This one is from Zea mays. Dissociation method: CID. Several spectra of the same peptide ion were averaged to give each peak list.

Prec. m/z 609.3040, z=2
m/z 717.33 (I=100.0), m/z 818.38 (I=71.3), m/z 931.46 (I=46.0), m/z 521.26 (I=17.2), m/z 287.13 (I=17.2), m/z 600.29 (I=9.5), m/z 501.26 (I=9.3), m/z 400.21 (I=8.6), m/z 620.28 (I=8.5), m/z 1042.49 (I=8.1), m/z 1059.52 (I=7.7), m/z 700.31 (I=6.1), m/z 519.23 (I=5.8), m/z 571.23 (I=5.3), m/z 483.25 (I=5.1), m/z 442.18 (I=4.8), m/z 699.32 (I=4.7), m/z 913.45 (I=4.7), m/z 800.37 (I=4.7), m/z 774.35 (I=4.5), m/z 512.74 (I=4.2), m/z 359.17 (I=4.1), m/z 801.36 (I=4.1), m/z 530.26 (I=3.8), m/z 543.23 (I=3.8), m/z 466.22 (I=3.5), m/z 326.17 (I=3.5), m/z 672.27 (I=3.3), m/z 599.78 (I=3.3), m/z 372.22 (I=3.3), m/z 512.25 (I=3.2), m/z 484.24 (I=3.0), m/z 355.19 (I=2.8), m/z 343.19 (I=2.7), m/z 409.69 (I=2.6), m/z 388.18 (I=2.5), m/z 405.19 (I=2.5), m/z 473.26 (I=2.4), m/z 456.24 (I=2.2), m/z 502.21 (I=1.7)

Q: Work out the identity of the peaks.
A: 405.19 -> y3 +EEK, 519.23 -> y4 +N, 620.28 -> y5 +T, 717.33 -> y6 +P, 359.17 -> y6 2+, 818.38 -> y7 +T, 409.69 -> y7 2+, 931.46 -> y8 +L, 1059.52 -> y9 +Q, 530.26 -> y9 2+, 287.13 -> b3 +SAQ, 400.21 -> b4 +L, 501.26 -> b5 +T, 502.21 -> y4-NH3, 699.32 -> y6-H2O, 700.31 -> y6-NH3, 800.37 -> y7-H2O, 913.45 -> y8-H2O, 1042.49 -> y9-NH3, 521.26 -> y9-H2O 2+, 483.25 -> b5-H2O, 484.24 -> b5-NH3, 372.22 -> a4, 473.26 -> a5, 600.29 -> prec-H2O 2+, 343.19 -> internal-QLT, 442.18 -> internal-PTNE, 571.23 -> internal-PTNEE, 801.36 -> y7-H2O M+1

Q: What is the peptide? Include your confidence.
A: {"SAQLTPTNEEK": 0.99}

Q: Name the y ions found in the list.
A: y3, y4, y5, y6, y7, y8 and y9.